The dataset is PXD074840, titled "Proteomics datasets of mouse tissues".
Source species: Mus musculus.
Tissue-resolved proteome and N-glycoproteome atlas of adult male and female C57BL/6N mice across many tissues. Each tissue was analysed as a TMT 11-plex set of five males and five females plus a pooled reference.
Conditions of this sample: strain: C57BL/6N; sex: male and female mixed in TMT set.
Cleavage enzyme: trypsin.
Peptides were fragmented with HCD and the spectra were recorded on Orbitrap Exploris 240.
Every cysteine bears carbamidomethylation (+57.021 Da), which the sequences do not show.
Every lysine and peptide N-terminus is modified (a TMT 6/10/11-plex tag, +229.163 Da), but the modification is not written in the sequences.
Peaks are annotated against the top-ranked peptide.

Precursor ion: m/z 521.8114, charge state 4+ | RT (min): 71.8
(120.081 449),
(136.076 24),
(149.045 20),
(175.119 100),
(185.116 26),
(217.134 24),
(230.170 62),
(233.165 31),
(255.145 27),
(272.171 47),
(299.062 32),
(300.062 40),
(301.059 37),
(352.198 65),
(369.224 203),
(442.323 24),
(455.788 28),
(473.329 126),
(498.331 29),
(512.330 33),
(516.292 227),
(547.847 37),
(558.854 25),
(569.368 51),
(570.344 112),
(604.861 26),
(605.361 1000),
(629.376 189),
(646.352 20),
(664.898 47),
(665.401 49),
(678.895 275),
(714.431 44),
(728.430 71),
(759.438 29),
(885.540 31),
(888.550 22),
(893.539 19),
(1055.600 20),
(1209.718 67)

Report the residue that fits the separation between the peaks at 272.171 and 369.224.
It works out to 97.053, which fits proline (P) (residue mass 97.053).

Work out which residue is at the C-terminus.
R = arginine.

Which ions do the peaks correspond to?
175.119: y1 | 272.171: y2 | 369.224: y3 | 185.116: y3²⁺ | 516.292: y4 | 629.376: y5 | 455.788: b7²⁺ | 512.330: b8²⁺ | 547.847: b9²⁺ | 1209.718: b10 | 605.361: b10²⁺ | 678.895: b11²⁺ | 728.430: b12²⁺ | 255.145: y2-NH3 | 352.198: y3-NH3 | 893.539: b7-NH3 | 120.081: F immonium | 230.170: whole tag

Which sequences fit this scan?
SLRPGVAIADFVIFPPR - 99%